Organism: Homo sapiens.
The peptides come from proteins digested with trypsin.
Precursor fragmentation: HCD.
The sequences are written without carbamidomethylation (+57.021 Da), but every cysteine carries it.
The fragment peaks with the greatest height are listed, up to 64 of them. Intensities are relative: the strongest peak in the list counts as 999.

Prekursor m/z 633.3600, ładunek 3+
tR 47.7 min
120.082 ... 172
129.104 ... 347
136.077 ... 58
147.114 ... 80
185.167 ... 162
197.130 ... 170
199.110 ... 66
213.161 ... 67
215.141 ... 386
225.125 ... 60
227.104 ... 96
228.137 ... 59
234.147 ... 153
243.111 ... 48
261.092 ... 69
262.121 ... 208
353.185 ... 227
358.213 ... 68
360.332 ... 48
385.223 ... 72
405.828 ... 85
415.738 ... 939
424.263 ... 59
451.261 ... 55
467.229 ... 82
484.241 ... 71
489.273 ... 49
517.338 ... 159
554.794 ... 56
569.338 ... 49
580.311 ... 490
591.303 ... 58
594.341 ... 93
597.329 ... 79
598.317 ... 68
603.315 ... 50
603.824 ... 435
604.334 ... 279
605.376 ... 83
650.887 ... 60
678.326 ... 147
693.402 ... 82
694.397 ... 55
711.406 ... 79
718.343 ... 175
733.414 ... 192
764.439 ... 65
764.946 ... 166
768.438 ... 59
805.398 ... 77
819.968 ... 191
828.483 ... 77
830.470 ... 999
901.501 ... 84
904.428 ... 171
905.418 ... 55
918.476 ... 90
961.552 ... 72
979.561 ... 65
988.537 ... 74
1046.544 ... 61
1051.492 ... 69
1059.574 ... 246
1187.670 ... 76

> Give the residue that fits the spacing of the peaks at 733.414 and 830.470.
The difference is 97.056, which corresponds to proline (P), residue mass 97.053.

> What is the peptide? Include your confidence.
EIQNLIKASAPESGLLSK, highly likely, 90%

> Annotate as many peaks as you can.
- 830.470: y8
- 415.738: y8(2+)
- 580.311: b5-18
- 215.141: a2
- 129.104: y1-18
- 1059.574: y11
- 353.185: b3-18
- 733.414: y7
- 819.968: y16-17(2+)
- 517.338: y5
- 234.147: y2
- 227.104: internal PE
- 594.341: y12(2+)
- 901.501: y9
- 467.229: b4-18
- 693.402: b6-18
- 147.114: y1
- 597.329: internal PESGLL
- 711.406: b6
- 828.483: y16(2+)
- 1187.670: y12
- 988.537: y10
- 484.241: internal PESGL
- 598.317: b5
- 358.213: internal KASA
- 199.110: internal PE-28
- 764.439: y15(2+)
- 979.561: b9-18
- 650.887: y13(2+)
- 225.125: b2-18
- 228.137: internal NL
- 451.261: y9(2+)
- 243.111: internal QN

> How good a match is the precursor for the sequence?
Calculated m/z 633.3580 implies an error of +3.2 ppm.

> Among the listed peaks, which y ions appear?
y1, y2, y5, y7, y8, y9, y10, y11, y12, y13, y15 and y16.